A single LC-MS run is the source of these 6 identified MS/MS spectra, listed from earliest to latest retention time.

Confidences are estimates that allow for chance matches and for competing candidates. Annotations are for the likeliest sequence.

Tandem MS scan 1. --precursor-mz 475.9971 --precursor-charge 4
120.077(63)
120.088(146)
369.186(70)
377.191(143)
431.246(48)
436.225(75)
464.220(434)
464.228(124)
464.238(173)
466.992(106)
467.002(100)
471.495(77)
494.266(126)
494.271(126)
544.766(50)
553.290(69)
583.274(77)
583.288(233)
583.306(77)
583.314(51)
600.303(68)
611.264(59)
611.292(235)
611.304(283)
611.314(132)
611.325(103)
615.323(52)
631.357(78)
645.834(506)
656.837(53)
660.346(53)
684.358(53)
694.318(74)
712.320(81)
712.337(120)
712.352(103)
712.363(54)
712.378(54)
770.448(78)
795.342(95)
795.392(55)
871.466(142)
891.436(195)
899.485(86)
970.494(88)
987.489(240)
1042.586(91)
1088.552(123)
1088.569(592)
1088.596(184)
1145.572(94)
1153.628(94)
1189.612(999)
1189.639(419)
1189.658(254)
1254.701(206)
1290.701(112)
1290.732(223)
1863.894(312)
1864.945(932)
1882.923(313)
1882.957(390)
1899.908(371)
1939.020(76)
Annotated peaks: 494.266 y8^2+, 1088.569 y9, 1189.612 y10, 645.834 y11^2+, 377.191 b3, 464.228 b4, 611.292 b5, 712.337 b6, 970.494 y8-17, 694.318 b6-18, 795.392 b7-18, 436.225 a4, 583.306 a5, 471.495 precursor-18^4+
Candidates, best first:
#1 RGYSFTTTAEREIVRD (90%)
Mods: none
Chemical formula: C81H129N25O28
Error: +8.1 ppm
Backbone bonds with an ion: 6 of 15
Order not fixed by the main ion series: R1-Y3, A9-D16

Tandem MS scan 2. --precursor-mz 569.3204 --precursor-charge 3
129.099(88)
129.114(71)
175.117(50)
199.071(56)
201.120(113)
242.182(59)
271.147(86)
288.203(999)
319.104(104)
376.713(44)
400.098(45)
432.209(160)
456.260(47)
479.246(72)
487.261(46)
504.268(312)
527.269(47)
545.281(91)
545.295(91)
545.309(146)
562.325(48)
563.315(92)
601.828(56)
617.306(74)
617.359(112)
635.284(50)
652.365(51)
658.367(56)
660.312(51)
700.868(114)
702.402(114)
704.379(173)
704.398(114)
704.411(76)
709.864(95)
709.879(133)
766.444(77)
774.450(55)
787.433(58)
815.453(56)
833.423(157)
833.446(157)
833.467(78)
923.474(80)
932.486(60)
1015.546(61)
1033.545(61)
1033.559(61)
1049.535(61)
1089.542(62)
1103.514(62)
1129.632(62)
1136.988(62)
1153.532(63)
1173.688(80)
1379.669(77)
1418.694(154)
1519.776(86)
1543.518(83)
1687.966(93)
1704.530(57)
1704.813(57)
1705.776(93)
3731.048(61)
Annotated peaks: 175.117 y1, 288.203 y2, 504.268 y4, 617.359 y5, 704.398 y6, 833.446 y7, 932.486 y8, 1033.559 y9, 702.402 y12^2+, 432.209 b4, 545.295 b5, 774.450 b7, 1089.542 b10, 601.828 b11^2+, 652.365 b12^2+, 1418.694 b13, 709.879 b13^2+, 766.444 b14^2+, 487.261 y4-17, 815.453 y7-18, 1015.546 y9-18, 527.269 b5-18, 700.868 b13-18^2+, 563.315 precursor-18^3+, 201.120 int TV, 242.182 int IK, 129.114 immonium R
Candidates, best first:
#1 SSKEIKTVESITDIR (99%)
Mods: none
Chemical formula: C72H128N20O27
Error: +8.0 ppm
Backbone bonds with an ion: 12 of 14
Order not fixed by the main ion series: S1-K3

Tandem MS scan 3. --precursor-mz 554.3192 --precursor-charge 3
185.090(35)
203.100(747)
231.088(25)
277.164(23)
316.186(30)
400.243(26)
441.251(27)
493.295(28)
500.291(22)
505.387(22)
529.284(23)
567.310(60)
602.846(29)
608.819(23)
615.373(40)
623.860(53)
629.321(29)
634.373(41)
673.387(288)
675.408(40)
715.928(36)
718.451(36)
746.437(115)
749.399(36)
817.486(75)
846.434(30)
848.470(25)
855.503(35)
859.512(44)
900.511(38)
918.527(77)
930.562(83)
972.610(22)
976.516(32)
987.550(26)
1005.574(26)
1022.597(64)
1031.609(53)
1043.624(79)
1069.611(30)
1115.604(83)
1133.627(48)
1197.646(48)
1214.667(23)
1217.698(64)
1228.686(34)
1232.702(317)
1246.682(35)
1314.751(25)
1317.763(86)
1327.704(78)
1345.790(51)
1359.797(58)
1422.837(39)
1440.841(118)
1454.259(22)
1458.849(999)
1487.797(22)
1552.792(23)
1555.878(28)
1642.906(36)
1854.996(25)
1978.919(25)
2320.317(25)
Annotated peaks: 203.100 y2, 316.186 y3, 675.408 b6, 746.437 b7, 817.486 b8, 918.527 b9, 1005.574 b10, 1133.627 b11, 567.310 b11^2+, 1232.702 b12, 1345.790 b13, 673.387 b13^2+, 1458.849 b14, 1555.878 b15, 185.090 y2-18, 1317.763 y13-17, 400.243 b8-18^2+, 900.511 b9-18, 987.550 b10-18, 1115.604 b11-18, 1214.667 b12-18, 1327.704 b13-18, 1440.841 b14-18, 718.451 a7
Candidates, best first:
#1 LRGGKYAATSQVLLPS (99%)
Mods: none
Chemical formula: C74H125N21O22
Error: +3.0 ppm
Backbone bonds with an ion: 10 of 15
Order not fixed by the main ion series: L1-Y6

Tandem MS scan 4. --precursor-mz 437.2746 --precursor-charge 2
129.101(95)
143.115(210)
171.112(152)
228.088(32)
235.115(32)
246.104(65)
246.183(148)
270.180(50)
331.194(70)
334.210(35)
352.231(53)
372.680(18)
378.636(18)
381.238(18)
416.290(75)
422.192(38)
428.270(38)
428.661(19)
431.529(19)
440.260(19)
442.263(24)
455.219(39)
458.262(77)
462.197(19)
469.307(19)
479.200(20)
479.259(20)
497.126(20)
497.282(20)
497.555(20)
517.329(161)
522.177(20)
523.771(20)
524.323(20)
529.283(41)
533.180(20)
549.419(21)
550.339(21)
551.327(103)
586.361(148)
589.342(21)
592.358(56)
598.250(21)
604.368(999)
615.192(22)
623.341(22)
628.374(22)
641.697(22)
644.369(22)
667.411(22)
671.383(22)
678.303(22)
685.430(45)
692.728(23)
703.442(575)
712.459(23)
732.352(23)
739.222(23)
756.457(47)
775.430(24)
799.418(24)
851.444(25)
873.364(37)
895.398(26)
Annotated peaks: 246.183 y2, 416.290 y4, 517.329 y5, 604.368 y6, 703.442 y7, 352.231 y7^2+, 171.112 b2, 270.180 b3, 458.262 b5, 628.374 b7, 756.457 b8, 586.361 y6-18, 685.430 y7-18, 440.260 b5-18, 497.282 b6-18, 143.115 a2, 428.270 precursor-18^2+
Candidates, best first:
#1 GLVSTGLKV (95%)
Mods: none
Chemical formula: C39H72N10O12
Error: +1.7 ppm
Backbone bonds with an ion: 6 of 8
Order not fixed by the main ion series: G1-L2, G6-L7

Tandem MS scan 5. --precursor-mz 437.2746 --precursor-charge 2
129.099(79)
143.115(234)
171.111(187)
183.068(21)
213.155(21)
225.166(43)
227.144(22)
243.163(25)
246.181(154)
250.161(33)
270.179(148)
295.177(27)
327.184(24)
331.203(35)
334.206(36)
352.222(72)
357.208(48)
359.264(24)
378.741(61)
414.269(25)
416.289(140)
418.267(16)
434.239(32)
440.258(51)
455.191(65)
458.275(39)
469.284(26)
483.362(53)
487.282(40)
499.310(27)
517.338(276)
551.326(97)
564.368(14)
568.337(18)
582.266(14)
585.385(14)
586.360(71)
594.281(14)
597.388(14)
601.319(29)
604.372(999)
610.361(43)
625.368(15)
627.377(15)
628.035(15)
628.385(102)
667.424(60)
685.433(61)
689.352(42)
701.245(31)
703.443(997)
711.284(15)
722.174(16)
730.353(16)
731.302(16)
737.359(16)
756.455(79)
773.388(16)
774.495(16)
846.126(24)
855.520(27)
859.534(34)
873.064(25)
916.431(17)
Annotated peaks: 246.181 y2, 359.264 y3, 416.289 y4, 517.338 y5, 604.372 y6, 703.443 y7, 352.222 y7^2+, 171.111 b2, 270.179 b3, 357.208 b4, 458.275 b5, 628.385 b7, 756.455 b8, 378.741 b8^2+, 499.310 y5-18, 250.161 y5-18^2+, 586.360 y6-18, 685.433 y7-18, 440.258 b5-18, 610.361 b7-18, 143.115 a2
Candidates, best first:
#1 GLVSTGLKV (98%)
Mods: none
Chemical formula: C39H72N10O12
Error: +1.7 ppm
Backbone bonds with an ion: 7 of 8
Order not fixed by the main ion series: G1-L2

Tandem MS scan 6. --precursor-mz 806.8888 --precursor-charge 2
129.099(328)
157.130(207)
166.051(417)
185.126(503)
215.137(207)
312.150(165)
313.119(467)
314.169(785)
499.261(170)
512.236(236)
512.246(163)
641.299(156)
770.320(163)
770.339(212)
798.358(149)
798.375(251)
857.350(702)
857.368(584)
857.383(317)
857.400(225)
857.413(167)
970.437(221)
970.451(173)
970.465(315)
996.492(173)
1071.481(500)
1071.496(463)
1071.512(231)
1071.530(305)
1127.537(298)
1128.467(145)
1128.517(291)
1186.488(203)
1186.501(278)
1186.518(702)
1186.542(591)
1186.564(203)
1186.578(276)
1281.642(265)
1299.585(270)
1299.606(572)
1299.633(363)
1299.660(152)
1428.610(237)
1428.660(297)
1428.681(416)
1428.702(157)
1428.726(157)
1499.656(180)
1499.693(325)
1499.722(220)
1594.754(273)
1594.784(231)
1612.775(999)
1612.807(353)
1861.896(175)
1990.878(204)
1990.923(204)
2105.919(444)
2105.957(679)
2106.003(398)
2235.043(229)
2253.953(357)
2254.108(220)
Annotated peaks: 512.236 y4, 641.299 y5, 770.320 y6, 857.350 y7, 970.437 y8, 1071.481 y9, 1186.518 y10, 1299.585 y11, 1428.660 y12, 1499.693 y13, 185.126 b2, 314.169 b3, 157.130 a2, 798.375 precursor-17^2+, 1612.775 precursor
Candidates, best first:
#1 IAELDTLSEESYKD (99%)
Mods: none
Chemical formula: C69H109N15O29
Error: +7.1 ppm
Backbone bonds with an ion: 10 of 13
Order not fixed by the main ion series: S11-D14

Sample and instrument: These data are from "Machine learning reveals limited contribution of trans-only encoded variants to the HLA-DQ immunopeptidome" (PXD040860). Sample species: Homo sapiens. Note that the peptides were measured with no protease digestion. Data were collected on TripleTOF 5600.